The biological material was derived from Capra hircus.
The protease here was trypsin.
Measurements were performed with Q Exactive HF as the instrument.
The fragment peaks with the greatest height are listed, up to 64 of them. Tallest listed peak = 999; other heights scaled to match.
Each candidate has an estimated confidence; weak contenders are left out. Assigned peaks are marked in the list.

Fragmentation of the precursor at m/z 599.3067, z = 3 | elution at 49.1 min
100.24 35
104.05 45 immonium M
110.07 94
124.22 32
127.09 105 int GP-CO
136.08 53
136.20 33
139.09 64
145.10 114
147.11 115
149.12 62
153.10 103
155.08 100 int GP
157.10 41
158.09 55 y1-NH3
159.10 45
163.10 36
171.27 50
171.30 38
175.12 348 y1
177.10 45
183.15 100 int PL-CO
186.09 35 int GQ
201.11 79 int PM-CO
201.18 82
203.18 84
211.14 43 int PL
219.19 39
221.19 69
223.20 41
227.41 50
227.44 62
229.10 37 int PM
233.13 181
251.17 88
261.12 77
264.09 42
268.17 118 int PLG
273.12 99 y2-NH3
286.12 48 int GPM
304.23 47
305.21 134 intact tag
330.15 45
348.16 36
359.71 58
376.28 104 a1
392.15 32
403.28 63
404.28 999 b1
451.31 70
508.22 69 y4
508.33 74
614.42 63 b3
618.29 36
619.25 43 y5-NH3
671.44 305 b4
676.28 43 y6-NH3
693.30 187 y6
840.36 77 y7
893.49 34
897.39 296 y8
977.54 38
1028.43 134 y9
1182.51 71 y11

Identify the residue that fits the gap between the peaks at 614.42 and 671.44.
The distance between the peaks is 57.02, which fits the residue mass of glycine (G), 57.02.

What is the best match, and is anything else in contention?
[iTRAQ8plex]-VPLGPMGFGQSMDR (high)

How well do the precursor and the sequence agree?
From the calculated m/z, 599.3094, an error of -4.5 ppm follows.